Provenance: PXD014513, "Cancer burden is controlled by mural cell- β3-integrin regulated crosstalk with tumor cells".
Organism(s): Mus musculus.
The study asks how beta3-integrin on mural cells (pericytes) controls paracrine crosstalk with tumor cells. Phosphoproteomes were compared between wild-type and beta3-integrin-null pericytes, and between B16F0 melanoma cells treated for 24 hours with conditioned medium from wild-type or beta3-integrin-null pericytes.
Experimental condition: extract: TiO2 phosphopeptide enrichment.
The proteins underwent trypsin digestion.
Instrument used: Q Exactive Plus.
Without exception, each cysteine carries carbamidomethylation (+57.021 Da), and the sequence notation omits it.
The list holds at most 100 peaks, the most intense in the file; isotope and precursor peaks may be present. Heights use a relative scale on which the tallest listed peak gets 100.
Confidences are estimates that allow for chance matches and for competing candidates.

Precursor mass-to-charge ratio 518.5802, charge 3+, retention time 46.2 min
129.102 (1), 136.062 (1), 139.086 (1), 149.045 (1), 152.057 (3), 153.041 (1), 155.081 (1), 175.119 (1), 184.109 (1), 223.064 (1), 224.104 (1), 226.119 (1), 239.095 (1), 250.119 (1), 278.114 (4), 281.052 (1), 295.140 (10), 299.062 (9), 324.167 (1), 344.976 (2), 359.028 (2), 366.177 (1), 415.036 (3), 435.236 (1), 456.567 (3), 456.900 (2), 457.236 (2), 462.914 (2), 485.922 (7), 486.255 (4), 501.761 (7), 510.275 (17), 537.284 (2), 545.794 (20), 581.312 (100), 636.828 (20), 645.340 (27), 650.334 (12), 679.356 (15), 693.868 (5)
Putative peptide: S(ph)PQAAPSRPFPYR
Confidence: near certain, 99%
Calculated monoisotopic mass: 1552.7188 Da | Precursor neutral mass: 1552.719 Da
Annotation: 175.119 = y1, 226.119 = PQ internal, 295.140 = b3-H3PO4, 366.177 = b4-H3PO4, 435.236 = y3, 462.914 = y12³⁺, 485.922 = precursor-H3PO4³⁺, 486.255 = precursor-H3PO4³⁺ 13C, 501.761 = y8-NH3²⁺, 510.275 = y8²⁺, 537.284 = y9-NH3²⁺, 545.794 = y9²⁺, 581.312 = y10²⁺, 636.828 = y11-NH3²⁺, 645.340 = y11²⁺, 679.356 = y5, 693.868 = y12²⁺